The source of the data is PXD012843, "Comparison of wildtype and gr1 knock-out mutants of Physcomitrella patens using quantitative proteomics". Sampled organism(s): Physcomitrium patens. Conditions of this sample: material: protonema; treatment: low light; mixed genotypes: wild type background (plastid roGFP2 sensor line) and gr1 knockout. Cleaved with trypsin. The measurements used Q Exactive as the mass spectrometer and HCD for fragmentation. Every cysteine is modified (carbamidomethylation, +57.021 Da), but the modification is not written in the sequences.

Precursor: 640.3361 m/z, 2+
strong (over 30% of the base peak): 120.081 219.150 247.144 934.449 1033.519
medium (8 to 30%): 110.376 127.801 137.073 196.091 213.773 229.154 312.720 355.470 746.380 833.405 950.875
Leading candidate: FVVTSNGESLAR
Conf.: very likely, 90%
Elemental formula: C55H90N16O19
Calculated monoisotopic mass: 1278.6568 Da
Mass error: +0.6 ppm
Share of listed intensity explained: 72%
Backbone bonds with an ion: 4 of 11
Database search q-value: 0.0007
Protein: Enoyl reductase (ER) domain-containing protein (LOC112285054, A0A2K1KCY1)
Precursor neutral mass: 1278.658 Da
Order not shown by the fragments: F1-V2, N6-R12
Annotation:
* 120.08 = imm(F)
* 219.15 = a2
* 247.14 = b2
* 746.38 = y7
* 833.41 = y8
* 934.45 = y9
* 1033.52 = y10